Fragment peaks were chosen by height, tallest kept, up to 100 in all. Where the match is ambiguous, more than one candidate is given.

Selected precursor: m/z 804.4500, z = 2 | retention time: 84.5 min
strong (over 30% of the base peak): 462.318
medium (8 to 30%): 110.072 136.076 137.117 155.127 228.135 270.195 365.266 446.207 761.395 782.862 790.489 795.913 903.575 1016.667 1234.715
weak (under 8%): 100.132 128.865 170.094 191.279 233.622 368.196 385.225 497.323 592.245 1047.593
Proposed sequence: ASTNAM[+15.9949]LISAGLPPLK[+8.0142]
Assignment confidence: 0.90
PTMs: oxidation on M6 and a heavy SILAC label on K16
Elemental formula: C64[13C]6H122N16[15N]2O22S
Calculated monoisotopic mass: 1606.8844 Da
Mass error: +0.7 ppm
Cleavages seen: 7 of 15
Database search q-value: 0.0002
Protein match: ATP-dependent RNA helicase DHX15 (DHX15, O43143)
Order not shown by the fragments: A1-N4, A5-M6, S9-L12, P14-L15
Matched peaks:
* 137.12 = y1-H2O
* 155.13 = y1
* 365.27 = y3
* 446.21 = NAM[+15.9949]L internal
* 462.32 = y4
* 592.25 = b6
* 790.49 = y8
* 903.58 = y9
* 1016.67 = y10
* 1234.72 = y12

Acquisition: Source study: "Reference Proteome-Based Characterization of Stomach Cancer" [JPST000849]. Species: Homo sapiens. Sample details: strain: SNU-1; material: cells; health: stomach cancer; fraction: fraction 7. Protease used: trypsin. Acquired on Q Exactive with HCD.